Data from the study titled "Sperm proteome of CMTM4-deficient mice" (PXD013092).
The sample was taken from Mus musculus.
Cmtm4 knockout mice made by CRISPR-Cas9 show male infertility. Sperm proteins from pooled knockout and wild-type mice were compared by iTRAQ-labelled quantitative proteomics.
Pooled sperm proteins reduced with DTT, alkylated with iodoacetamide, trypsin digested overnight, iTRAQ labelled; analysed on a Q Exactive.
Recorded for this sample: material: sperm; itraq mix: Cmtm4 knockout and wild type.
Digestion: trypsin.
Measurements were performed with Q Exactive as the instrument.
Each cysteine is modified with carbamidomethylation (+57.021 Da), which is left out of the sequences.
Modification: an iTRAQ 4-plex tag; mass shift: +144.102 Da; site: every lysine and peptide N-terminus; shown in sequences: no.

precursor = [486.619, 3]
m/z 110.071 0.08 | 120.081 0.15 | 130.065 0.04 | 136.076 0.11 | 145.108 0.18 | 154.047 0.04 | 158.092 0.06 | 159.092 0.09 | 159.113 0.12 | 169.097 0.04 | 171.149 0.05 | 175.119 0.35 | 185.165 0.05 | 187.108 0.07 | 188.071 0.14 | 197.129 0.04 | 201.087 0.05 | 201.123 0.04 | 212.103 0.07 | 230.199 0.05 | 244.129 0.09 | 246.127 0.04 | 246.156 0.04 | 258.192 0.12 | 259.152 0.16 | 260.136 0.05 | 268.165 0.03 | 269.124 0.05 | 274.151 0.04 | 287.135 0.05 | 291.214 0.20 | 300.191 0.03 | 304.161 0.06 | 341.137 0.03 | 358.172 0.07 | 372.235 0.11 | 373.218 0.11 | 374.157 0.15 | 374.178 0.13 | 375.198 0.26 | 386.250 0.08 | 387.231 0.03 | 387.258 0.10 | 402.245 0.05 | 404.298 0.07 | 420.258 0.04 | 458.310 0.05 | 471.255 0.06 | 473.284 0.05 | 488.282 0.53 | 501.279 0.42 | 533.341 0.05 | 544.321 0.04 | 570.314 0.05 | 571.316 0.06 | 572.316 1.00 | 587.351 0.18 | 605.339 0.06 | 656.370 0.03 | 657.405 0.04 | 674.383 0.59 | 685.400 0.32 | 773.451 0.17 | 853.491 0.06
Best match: NLEAIVSVIAER 0.99
Mods: only the fixed ones | Chemical formula: C61[13C]3H112N17[15N]O20 | Calculated monoisotopic mass: 1456.8371 Da | Matched intensity: 66% | Bonds covered: 11 of 11 | Protein: Polyunsaturated fatty acid 5-lipoxygenase (Alox5, P48999) | Location: 641-652 | Organism: Mus musculus | Measured neutral mass: 1456.835 Da
Ion assignments:
mz,ion
175.119,y1
304.161,y2
375.198,y3
488.282,y4
587.351,y5
674.383,y6
773.451,y7
387.231,y7 2+
259.152,b1
372.235,b2
501.279,b3
572.316,b4
685.400,b5
158.092,y1-NH3
287.135,y2-NH3
358.172,y3-NH3
471.255,y4-NH3
656.370,y6-H2O
853.491,b7-H2O
473.284,a3
544.321,a4
657.405,a5
159.113,internal VS-CO
169.097,internal VS-H2O
187.108,internal VS
201.087,internal EA
300.191,internal IVS
145.108,cleaved tag